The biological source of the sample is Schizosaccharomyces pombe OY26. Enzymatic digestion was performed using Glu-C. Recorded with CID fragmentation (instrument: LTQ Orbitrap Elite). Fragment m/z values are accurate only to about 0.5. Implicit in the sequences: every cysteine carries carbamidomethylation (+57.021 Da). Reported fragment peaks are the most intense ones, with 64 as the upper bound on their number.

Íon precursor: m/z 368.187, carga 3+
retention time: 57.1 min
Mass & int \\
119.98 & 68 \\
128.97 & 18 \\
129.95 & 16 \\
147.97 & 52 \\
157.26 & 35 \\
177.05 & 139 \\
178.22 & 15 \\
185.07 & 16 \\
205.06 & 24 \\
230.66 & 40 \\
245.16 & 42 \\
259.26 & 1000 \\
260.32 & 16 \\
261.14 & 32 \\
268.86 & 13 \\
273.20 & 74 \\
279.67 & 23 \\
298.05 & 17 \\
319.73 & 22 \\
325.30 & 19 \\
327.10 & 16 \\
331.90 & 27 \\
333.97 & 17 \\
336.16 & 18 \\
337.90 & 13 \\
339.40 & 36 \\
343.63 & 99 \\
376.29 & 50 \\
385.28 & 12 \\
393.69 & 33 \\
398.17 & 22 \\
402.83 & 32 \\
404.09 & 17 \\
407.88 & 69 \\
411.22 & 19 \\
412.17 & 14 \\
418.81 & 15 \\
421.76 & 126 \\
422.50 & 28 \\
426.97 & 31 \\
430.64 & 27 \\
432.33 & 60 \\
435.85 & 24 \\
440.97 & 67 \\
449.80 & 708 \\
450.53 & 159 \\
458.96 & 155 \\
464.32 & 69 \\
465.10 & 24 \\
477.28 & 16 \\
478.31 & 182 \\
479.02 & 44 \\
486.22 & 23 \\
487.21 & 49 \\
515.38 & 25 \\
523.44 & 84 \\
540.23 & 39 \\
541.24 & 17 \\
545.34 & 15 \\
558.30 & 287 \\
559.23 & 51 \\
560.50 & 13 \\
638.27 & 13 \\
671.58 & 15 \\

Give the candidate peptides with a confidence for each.
GFRALCHLE
Posterior probability: 0.99
Competing matches: none close

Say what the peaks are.
147.97 (y1+), 177.05 (a2+), 205.06 (b2+), 261.14 (y2+), 273.20 (b5++), 279.67 (y4++), 398.17 (y3+), 421.76 (b7++), 432.33 (b4+), 449.80 (y7++), 478.31 (b8++), 523.44 (y8++), 558.30 (y4+), 559.23 (y4+ 13C)

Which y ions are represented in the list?
y1, y2, y3, y4, y7 and y8.

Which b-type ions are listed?
b2, b4, b5, b7 and b8.